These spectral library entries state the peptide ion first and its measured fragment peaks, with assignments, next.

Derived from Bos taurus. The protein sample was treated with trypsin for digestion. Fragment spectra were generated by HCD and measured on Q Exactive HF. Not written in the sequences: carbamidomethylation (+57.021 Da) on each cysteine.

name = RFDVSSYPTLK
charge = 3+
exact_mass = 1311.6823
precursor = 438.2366
[110.07, 9]
[120.08, 87] [immonium F]
[129.10, 11] [y(1)-H2O]
[136.08, 25] [immonium Y]
[147.11, 10] [y(1)]
[156.08, 5]
[159.09, 9]
[159.11, 13]
[171.11, 5]
[173.13, 9]
[175.12, 40]
[181.10, 7]
[185.16, 8]
[187.11, 9]
[187.14, 5]
[199.11, 6]
[199.18, 15]
[201.12, 22]
[213.09, 5]
[223.11, 6]
[229.12, 8]
[233.16, 100]
[260.20, 8] [y(2)]
[261.16, 39]
[264.17, 11]
[270.11, 11]
[288.16, 6]
[342.22, 56]
[356.22, 15]
[369.17, 6]
[371.23, 6]
[373.25, 6]
[398.20, 11]
[419.20, 40] [b(3)]
[448.26, 21]
[449.25, 8]
[458.30, 23] [y(4)]
[472.32, 8]
[476.77, 80]
[486.30, 38]
[510.31, 24]
[513.77, 15]
[518.27, 16] [b(4)]
[526.30, 92]
[527.33, 29]
[563.30, 9]
[574.32, 5]
[575.32, 13]
[582.85, 11]
[587.29, 6] [b(5)-H2O]
[606.82, 14]
[615.34, 27]
[621.36, 5] [y(5)]
[646.36, 6]
[648.37, 8]
[649.37, 7]
[664.34, 6] [a(6)]
[666.40, 5]
[674.32, 9] [b(6)-H2O]
[676.34, 8]
[683.43, 5]
[692.34, 7] [b(6)]
[708.39, 5] [y(6)]
[728.43, 8]
Match probability: 0.99